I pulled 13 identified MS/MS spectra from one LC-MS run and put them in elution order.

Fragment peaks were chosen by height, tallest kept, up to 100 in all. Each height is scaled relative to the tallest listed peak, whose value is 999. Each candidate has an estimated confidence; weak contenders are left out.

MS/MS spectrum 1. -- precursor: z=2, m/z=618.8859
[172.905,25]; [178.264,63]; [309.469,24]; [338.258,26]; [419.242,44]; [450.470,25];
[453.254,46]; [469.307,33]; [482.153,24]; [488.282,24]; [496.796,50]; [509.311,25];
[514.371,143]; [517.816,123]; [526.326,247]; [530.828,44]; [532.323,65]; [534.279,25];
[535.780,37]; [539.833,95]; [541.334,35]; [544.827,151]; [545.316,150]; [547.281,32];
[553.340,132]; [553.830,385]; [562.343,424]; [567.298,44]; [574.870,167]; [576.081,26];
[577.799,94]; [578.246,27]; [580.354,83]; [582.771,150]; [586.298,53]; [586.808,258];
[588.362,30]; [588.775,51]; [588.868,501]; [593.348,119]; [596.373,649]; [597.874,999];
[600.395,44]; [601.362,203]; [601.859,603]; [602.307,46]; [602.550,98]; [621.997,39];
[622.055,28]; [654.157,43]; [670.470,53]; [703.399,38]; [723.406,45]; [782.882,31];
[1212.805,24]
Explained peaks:
mz,ion
469.307,y7-17(2+)
488.282,b8-17(2+)
496.796,b8(2+)
514.371,y4
526.326,y8-17(2+)
544.827,b9-17(2+)
553.340,b9(2+)
567.298,b5
670.470,y5
723.406,b6
Putative peptide: APNQRRRLLL
ID confidence: 90%
Precursor error: -0.2 ppm
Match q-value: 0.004
Protein's organism: Homo sapiens

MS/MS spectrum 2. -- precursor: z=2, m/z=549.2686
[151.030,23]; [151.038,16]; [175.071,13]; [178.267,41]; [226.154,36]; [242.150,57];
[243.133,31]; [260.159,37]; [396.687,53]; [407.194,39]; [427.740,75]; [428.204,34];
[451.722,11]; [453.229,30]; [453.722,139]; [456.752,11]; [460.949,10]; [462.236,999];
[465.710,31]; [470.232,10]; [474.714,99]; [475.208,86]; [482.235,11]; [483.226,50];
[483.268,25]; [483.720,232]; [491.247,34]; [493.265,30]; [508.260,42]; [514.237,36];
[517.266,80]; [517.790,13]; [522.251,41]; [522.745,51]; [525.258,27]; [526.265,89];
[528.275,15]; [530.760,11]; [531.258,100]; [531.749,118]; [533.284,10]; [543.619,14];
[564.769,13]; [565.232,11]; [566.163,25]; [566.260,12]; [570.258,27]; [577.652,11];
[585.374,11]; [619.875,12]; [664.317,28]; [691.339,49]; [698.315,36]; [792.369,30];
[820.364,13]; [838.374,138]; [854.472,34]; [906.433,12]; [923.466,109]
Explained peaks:
mz,ion
175.071,b2
226.154,internal PK
242.150,y2-18
243.133,y2-17
260.159,y2
407.194,y3
453.722,y7-17(2+)
462.236,y7(2+)
474.714,b8-18(2+)
475.208,b8-17(2+)
483.720,b8(2+)
517.266,parent-64(2+)
528.275,b5
570.258,y4
691.339,b6
698.315,y5
792.369,internal PKQYM(+15.99)Q
820.364,b7-18
838.374,b7
906.433,y7-17
923.466,y7
Putative peptide: SSPKQYM(+15.99)QL
ID confidence: 99%
Precursor error: +0.3 ppm
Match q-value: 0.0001
Protein's organism: Homo sapiens

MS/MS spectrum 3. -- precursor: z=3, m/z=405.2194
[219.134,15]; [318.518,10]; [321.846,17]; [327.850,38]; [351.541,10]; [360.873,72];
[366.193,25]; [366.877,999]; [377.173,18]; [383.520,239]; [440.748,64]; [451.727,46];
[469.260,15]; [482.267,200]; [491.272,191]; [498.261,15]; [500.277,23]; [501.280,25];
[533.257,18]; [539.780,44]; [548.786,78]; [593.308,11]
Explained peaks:
mz,ion
219.134,y2
366.877,y9(3+)
498.261,b8(2+)
501.280,y8(2+)
539.780,b9-18(2+)
548.786,b9(2+)
Putative peptide: DPRHGRYLTV
ID confidence: 90%
Precursor error: +0.0 ppm
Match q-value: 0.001

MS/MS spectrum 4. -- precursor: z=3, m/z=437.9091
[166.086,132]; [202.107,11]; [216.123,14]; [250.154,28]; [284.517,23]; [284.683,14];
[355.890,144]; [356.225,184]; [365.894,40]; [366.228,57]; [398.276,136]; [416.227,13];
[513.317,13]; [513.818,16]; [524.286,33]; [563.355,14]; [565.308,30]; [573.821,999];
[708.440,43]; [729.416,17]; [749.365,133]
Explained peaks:
mz,ion
166.086,y1
398.276,internal VKVA
524.286,b9(2+)
563.355,y5
565.308,b10-17(2+)
573.821,b10(2+)
749.365,b6
Putative peptide: KYM(+15.99)PNVKVAVF
ID confidence: 90%
Precursor error: -0.2 ppm
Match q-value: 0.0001
Protein's organism: Homo sapiens

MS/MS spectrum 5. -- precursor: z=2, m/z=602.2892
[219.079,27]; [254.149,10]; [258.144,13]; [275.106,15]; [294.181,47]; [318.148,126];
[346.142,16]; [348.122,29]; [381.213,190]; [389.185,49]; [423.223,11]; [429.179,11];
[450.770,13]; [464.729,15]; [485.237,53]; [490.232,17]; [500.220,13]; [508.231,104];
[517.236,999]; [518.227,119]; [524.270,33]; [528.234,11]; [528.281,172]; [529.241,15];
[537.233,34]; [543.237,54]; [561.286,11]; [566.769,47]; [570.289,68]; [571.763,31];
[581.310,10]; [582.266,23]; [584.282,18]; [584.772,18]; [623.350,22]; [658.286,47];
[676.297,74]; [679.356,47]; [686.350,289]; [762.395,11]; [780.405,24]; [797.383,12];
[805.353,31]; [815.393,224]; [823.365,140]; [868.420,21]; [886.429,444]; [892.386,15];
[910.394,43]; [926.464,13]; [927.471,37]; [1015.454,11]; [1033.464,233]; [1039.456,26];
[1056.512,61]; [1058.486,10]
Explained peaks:
mz,ion
219.079,internal M(+15.99)A
254.149,b3-64
294.181,y2
318.148,b3
348.122,internal M(+15.99)AE
381.213,y3
389.185,b4
485.237,y9-64(2+)
490.232,a5
500.220,b5-18
508.231,y9-18(2+)
517.236,y9(2+)
518.227,b5
528.281,y4
566.769,y10(2+)
570.289,parent-64(2+)
581.310,y5-18
658.286,b7-18
676.297,b7
686.350,y6
797.383,y7-18
805.353,b8-18
815.393,y7
823.365,b8
868.420,y8-18
886.429,y8
892.386,b9-18
910.394,b9
1015.454,y9-18
1033.464,y9
1039.456,b10-18
Putative peptide: AVM(+15.99)AESAFSFK
ID confidence: 99%
Precursor error: -0.3 ppm
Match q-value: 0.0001
Protein's organism: Homo sapiens

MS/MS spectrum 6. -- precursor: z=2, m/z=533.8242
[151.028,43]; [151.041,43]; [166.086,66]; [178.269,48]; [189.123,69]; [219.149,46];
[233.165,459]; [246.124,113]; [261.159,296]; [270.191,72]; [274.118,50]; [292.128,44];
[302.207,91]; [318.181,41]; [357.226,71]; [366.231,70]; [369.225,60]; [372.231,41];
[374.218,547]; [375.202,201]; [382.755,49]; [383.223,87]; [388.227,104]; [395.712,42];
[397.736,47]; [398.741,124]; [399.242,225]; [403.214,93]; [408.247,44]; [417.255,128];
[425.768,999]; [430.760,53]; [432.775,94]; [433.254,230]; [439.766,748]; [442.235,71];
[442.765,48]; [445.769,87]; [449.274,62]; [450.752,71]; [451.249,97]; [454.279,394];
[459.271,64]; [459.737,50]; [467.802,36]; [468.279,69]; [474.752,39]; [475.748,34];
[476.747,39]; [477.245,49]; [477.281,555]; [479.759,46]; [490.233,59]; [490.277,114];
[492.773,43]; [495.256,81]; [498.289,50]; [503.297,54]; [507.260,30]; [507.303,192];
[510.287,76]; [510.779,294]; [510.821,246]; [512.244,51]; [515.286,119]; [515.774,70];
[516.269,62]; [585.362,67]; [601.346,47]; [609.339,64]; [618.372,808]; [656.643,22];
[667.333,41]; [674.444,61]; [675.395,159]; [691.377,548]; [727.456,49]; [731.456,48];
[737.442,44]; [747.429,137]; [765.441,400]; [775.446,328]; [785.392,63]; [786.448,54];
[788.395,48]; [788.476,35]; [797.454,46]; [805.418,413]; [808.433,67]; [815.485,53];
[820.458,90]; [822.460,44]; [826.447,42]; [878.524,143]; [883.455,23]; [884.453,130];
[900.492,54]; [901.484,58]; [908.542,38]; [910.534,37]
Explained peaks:
mz,ion
189.123,y2
270.191,b2
302.207,y3
318.181,internal FLG
374.218,b6-18(2+)
383.223,b6(2+)
430.760,b7-18(2+)
433.254,b3
439.766,b7(2+)
449.274,y4
459.271,b8-18(2+)
468.279,b8(2+)
490.277,b4
601.346,b5-17
618.372,b5
737.442,a6
747.429,b6-18
765.441,b6
797.454,y7
878.524,b7
910.534,y8
Putative peptide: RIYGKFLGL
ID confidence: 99%
Precursor error: +0.3 ppm
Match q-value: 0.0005

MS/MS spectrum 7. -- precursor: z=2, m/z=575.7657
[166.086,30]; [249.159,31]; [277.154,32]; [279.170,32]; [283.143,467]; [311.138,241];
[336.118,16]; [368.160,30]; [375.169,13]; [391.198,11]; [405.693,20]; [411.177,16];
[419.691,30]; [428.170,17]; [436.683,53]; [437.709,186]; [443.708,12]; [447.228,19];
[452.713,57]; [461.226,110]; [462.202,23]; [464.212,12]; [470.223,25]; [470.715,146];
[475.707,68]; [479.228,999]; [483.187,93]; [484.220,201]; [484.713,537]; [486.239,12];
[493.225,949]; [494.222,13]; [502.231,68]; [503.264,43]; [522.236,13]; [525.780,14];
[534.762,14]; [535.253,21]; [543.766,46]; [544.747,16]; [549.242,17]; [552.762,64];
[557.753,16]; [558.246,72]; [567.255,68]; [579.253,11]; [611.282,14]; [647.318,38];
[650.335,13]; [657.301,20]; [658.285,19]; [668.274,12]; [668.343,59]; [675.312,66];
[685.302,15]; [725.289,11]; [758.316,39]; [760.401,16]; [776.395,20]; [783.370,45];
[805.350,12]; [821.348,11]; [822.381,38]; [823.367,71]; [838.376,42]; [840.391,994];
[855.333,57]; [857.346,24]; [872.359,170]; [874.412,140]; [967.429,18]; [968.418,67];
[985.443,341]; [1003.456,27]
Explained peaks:
mz,ion
166.086,y1
279.170,y2
283.143,a2
311.138,b2
336.118,internal YGD
368.160,b3
375.169,internal M(+15.99)NL
428.170,b7-17(2+)
436.683,b7(2+)
464.212,internal YGDK
483.187,b4
484.220,b8-18(2+)
484.713,b8-17(2+)
493.225,b8(2+)
502.231,y8(2+)
503.264,internal KM(+15.99)NL
522.236,y4-18
543.766,parent-64(2+)
567.255,parent-17(2+)
611.282,b5
668.343,y5
758.316,b6
776.395,y7-64
783.370,y6
822.381,y7-18
823.367,y7-17
840.391,y7
855.333,b7-17
872.359,b7
967.429,b8-18
968.418,b8-17
985.443,b8
1003.456,y8
Putative peptide: FYGDKM(+15.99)NLF
ID confidence: 99%
Precursor error: +0.3 ppm
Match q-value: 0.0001
Protein's organism: Homo sapiens

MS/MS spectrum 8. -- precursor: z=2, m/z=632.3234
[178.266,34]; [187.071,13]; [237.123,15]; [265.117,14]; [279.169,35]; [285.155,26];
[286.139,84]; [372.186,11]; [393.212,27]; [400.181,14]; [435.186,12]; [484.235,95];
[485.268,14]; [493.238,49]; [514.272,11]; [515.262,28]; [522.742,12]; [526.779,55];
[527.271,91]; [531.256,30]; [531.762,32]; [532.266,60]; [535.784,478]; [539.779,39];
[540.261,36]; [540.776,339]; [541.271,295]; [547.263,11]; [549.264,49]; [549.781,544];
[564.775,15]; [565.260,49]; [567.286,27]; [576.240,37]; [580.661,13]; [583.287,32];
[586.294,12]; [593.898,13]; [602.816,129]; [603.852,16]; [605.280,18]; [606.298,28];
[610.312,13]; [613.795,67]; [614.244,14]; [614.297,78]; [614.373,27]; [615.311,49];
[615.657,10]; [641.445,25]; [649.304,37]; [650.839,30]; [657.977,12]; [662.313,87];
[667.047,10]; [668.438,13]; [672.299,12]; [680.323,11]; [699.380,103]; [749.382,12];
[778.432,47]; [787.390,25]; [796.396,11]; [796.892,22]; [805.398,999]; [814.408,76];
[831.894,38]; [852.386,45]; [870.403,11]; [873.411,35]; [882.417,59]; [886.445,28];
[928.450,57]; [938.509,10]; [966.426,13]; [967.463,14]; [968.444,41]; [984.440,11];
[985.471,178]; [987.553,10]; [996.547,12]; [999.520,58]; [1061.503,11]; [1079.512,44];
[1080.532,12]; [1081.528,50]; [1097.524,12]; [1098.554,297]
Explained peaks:
mz,ion
237.123,a2
265.117,b2
279.169,y2
285.155,internal NGL
400.181,internal LDNG
484.235,b9-18(2+)
493.238,b9(2+)
515.262,b4
540.776,b10-18(2+)
541.271,b10-17(2+)
549.781,b10(2+)
565.260,y5
586.294,b5
699.380,b6
749.382,y7
796.396,b7-18
814.408,b7
886.445,y8
928.450,b8
967.463,b9-18
968.444,b9-17
985.471,b9
999.520,y9
1081.528,b10-17
1098.554,b10
Putative peptide: TYIHALDNGLF
ID confidence: 99%
Precursor error: +2.1 ppm
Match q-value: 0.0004
Protein's organism: Homo sapiens

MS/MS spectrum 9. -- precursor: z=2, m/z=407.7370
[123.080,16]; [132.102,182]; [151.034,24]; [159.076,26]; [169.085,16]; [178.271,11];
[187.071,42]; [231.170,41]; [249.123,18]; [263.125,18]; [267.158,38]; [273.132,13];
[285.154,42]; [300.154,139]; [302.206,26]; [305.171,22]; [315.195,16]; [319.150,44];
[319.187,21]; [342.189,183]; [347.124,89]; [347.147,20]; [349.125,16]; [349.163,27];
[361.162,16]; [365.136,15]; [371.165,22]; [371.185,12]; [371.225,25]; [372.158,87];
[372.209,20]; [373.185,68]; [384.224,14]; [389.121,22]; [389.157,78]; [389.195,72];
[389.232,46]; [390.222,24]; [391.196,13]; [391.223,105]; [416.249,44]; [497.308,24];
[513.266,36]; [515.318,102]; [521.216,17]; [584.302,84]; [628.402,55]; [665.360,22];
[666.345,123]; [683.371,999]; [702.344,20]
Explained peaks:
mz,ion
132.102,y1
159.076,a2
187.071,b2
231.170,y2
285.154,internal VNA
300.154,b3
302.206,y3
384.224,internal VNAV
416.249,y4
513.266,b5
515.318,y5
584.302,b6
628.402,y6
665.360,b7-18
666.345,b7-17
683.371,b7
Putative peptide: DALVNAVI
ID confidence: 99%
Precursor error: -0.2 ppm
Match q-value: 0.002
Protein's organism: Homo sapiens

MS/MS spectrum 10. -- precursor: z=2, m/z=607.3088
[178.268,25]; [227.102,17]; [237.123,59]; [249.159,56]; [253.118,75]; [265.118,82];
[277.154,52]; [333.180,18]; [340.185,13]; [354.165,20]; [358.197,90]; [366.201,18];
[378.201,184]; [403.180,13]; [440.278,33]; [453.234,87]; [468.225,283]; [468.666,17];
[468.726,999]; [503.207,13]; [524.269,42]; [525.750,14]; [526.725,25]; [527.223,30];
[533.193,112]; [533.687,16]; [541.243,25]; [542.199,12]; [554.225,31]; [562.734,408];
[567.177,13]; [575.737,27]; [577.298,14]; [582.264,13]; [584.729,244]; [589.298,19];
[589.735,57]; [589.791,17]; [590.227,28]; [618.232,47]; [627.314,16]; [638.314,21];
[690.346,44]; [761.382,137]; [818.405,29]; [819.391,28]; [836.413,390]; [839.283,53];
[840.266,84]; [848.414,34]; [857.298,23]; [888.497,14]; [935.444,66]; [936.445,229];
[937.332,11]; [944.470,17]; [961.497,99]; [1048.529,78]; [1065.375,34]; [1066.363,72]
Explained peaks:
mz,ion
237.123,a2
253.118,y2
265.118,b2
366.201,y3
378.201,b3
453.234,y4
524.269,y5
638.314,y6
690.346,b6
761.382,b7
818.405,y8-18
819.391,y8-17
836.413,y8
848.414,b8
944.470,b9-17
961.497,b9
1048.529,b10
Putative peptide: TYLPTNASLSF
ID confidence: 99%
Precursor error: +0.3 ppm
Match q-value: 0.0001
Protein's organism: Homo sapiens

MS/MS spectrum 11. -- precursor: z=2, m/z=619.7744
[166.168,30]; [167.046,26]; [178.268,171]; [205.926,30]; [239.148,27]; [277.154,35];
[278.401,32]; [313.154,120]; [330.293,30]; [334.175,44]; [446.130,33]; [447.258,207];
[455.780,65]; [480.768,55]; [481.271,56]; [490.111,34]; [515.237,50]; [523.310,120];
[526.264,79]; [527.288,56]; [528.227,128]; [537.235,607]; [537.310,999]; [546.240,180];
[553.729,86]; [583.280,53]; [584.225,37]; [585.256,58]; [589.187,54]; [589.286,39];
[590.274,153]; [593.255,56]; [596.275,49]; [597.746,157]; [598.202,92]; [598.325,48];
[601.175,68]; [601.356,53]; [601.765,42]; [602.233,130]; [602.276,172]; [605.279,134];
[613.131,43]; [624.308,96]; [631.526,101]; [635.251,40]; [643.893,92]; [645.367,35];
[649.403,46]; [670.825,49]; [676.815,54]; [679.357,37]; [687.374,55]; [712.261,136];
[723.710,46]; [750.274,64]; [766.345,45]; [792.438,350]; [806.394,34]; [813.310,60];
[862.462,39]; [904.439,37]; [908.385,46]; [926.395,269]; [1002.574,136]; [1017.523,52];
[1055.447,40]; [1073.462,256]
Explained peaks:
mz,ion
313.154,y2
527.288,y4
598.325,y5
712.261,b6
813.310,b7
908.385,b8-18
926.395,b8
1055.447,b9-18
1073.462,b9
Putative peptide: TYNDM(+15.99)ATLFF
ID confidence: 90%
Precursor error: +1.4 ppm
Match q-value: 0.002
Protein's organism: Homo sapiens

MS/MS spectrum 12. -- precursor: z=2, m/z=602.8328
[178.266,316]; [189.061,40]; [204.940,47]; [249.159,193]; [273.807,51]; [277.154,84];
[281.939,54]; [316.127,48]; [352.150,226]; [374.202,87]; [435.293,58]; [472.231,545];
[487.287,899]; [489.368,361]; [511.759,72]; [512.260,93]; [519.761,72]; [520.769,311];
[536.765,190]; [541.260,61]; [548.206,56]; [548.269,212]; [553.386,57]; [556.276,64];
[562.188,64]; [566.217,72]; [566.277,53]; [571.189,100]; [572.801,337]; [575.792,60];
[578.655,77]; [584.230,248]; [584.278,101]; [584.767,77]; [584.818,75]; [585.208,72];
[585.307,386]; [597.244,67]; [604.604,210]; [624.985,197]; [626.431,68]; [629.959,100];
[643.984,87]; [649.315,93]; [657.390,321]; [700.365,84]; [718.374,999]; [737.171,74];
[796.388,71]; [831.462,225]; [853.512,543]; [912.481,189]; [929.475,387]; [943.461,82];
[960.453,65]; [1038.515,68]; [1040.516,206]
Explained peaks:
mz,ion
352.150,b3
374.202,y3
487.287,y4
548.269,b5
657.390,y6
700.365,b7-18
718.374,b7
831.462,b8
853.512,y8
Putative peptide: SYTPVGLIQNL
ID confidence: 90%
Precursor error: +0.9 ppm
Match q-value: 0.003
Protein's organism: Homo sapiens

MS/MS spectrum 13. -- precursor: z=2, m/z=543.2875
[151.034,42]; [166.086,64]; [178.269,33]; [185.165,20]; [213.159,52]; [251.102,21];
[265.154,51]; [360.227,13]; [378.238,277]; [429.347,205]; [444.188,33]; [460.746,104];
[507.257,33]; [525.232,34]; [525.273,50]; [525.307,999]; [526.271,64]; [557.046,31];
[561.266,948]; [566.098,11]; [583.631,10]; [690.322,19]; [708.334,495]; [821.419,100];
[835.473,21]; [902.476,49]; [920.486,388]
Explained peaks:
mz,ion
166.086,y1
185.165,internal LV-28
213.159,internal LV
251.102,b2
265.154,y2
360.227,y3-18
378.238,y3
444.188,b4-18
525.307,y4
561.266,b5
690.322,b6-18
708.334,b6
821.419,b7
835.473,y7
902.476,b8-18
920.486,b8
Putative peptide: SYPNVFLVF
ID confidence: 99%
Precursor error: +1.0 ppm
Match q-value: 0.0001
Protein's organism: Homo sapiens

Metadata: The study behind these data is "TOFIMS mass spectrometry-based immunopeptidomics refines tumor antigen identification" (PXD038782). Source organism: Homo sapiens. HLA class I and II immunoaffinity purification (W6/32, Tü39, L243); peptides analysed in technical replicates on nanoElute-timsTOF Pro in PASEF mode with CID, or on Ultimate 3000-Orbitrap Fusion Lumos with CID/HCD, 90 min gradient. Sample details: extract: HLA ligand immunoaffinity purification; method: Orbitrap Fusion Lumos DDA. Digestion protocol: none (no protease). Fragmentation was done with CID.